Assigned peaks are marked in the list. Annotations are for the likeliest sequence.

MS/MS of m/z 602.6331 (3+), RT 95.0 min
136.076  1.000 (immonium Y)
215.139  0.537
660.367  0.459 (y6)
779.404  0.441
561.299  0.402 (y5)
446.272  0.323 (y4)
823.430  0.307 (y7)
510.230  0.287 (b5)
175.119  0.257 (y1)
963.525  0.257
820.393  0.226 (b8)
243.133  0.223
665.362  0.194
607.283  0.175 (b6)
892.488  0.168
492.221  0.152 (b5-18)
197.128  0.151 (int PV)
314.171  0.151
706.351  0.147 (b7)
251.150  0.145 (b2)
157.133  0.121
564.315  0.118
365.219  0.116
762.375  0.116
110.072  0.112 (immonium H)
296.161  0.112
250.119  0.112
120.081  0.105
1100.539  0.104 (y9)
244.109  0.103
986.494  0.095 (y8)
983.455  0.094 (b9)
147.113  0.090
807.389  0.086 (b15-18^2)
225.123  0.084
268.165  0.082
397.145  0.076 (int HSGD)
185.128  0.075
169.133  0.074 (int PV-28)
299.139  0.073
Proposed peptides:
1) IHSGDPVNYYVDTAVR [99%]
PTMs: none; Chemical formula: C80H120N22O26; Monoisotopic mass: 1804.8744 Da; Mass error: +1.7 ppm; Order taken from the database: I1-H2, S3-D5, T13-V15

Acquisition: Sample organism: Homo sapiens. Conditions of this sample: material: colorectal tissue, microdissected cells (FFPE); clinical group: adenoma. Fragmented by HCD.